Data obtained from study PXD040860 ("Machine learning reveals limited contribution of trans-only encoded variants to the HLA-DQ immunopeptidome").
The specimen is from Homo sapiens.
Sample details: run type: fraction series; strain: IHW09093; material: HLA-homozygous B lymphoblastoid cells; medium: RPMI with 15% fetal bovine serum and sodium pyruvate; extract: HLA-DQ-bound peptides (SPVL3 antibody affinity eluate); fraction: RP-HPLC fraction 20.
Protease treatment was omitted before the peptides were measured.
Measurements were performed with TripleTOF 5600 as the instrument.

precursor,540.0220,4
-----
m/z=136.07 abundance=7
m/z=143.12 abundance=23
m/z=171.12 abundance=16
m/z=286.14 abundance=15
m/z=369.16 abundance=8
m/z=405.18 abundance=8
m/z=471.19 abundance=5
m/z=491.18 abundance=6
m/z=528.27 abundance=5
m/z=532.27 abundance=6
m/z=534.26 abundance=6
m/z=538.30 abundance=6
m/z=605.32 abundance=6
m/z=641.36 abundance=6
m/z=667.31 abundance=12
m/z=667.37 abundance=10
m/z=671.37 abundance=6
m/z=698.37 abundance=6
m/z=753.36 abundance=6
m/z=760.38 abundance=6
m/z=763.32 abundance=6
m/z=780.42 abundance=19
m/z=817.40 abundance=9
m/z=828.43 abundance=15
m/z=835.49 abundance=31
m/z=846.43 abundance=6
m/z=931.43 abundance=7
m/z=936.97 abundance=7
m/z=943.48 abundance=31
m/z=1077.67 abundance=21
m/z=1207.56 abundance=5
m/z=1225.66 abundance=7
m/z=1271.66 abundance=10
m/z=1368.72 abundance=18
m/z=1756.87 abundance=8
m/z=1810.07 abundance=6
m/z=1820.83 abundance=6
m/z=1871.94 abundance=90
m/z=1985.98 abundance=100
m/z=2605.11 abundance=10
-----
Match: GIDPYDKPNTIYIERHEP 90%
Elemental formula: C97H145N25O31
Theoretical neutral mass: 2156.0538 Da
Backbone bonds with an ion: 8 of 17
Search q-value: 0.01
Precursor neutral mass: 2156.059 Da
Order not shown by the fragments: G1-I2, P4-K7, N9-I11, R15-P18
Explained peaks:
-----
m/z=136.07 abundance=7 label=?
m/z=143.12 abundance=23 label=a(2)+
m/z=171.12 abundance=16 label=b(2)+
m/z=286.14 abundance=15 label=b(3)+
m/z=369.16 abundance=8 label=?
m/z=405.18 abundance=8 label=?
m/z=471.19 abundance=5 label=?
m/z=491.18 abundance=6 label=?
m/z=528.27 abundance=5 label=b(5)-H2O+
m/z=532.27 abundance=6 label=?
m/z=534.26 abundance=6 label=?
m/z=538.30 abundance=6 label=y(4)+
m/z=605.32 abundance=6 label=?
m/z=641.36 abundance=6 label=?
m/z=667.31 abundance=12 label=y(5)+
m/z=667.37 abundance=10 label=?
m/z=671.37 abundance=6 label=?
m/z=698.37 abundance=6 label=?
m/z=753.36 abundance=6 label=?
m/z=760.38 abundance=6 label=?
m/z=763.32 abundance=6 label=?
m/z=780.42 abundance=19 label=y(6)+
m/z=817.40 abundance=9 label=?
m/z=828.43 abundance=15 label=?
m/z=835.49 abundance=31 label=?
m/z=846.43 abundance=6 label=?
m/z=931.43 abundance=7 label=?
m/z=936.97 abundance=7 label=?
m/z=943.48 abundance=31 label=y(7)+
m/z=1077.67 abundance=21 label=?
m/z=1207.56 abundance=5 label=?
m/z=1225.66 abundance=7 label=?
m/z=1271.66 abundance=10 label=y(10)+
m/z=1368.72 abundance=18 label=y(11)+
m/z=1756.87 abundance=8 label=y(14)-H2O+
m/z=1810.07 abundance=6 label=?
m/z=1820.83 abundance=6 label=?
m/z=1871.94 abundance=90 label=y(15)+
m/z=1985.98 abundance=100 label=?
m/z=2605.11 abundance=10 label=?
-----